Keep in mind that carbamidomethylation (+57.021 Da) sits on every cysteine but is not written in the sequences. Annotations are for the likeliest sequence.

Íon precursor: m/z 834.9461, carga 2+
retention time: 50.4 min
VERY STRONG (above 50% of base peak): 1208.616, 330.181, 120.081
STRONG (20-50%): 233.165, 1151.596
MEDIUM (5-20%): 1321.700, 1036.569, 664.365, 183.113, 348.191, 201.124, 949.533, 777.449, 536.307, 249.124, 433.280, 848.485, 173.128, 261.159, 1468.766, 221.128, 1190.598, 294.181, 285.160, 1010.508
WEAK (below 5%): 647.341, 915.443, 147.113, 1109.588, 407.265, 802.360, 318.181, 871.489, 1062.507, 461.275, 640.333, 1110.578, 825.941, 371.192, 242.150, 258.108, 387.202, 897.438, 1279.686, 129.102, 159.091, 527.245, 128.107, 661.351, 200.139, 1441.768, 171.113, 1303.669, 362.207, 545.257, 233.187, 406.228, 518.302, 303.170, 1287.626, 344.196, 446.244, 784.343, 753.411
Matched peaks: 120.08 is F immonium, 129.10 is y1-H2O, 147.11 is y1, 171.11 is int(IG), 173.13 is a2, 183.11 is b2-H2O, 201.12 is b2, 221.13 is int(TF-CO), 233.17 is int(FI-CO), 242.15 is int(IQ), 249.12 is int(TF), 258.11 is int(QE), 261.16 is int(FI), 294.18 is y2, 318.18 is int(FIG), 330.18 is b3-H2O, 344.20 is int(TFI-H2O), 348.19 is b3, 362.21 is int(TFI), 371.19 is int(IQE), 407.27 is y3, 433.28 is a4, 461.28 is b4, 536.31 is y4, 647.34 is y5-NH3, 661.35 is y12^2, 664.37 is y5, 777.45 is y6, 825.94 is parent-H2O^2, 848.49 is y7, 949.53 is y8, 1036.57 is y9, 1151.60 is y10, 1190.60 is y11-H2O, 1208.62 is y11, 1321.70 is y12, 1468.77 is y13
Best hit: VTFIGN[+0.9840]STAIQELFK
Estimated confidence: firm, 99%
Not ruled out: none close
Molecular formula: C77H121N17O24
Monoisotopic mass: 1667.8770 Da
Matched intensity: 88%
Protein match: Tubulin beta chain (TUBB, P07437)
Location: 365-379
Species: Homo sapiens
Precursor neutral mass: 1667.878 Da

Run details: Organism of origin: Homo sapiens. Recorded for this sample: run type: fraction series; strain: Hep3B; material: cells; health: hepatocellular carcinoma; method: Q Exactive, data-dependent LC-MS/MS; fraction: fraction 17. The experiment used HCD for fragmentation.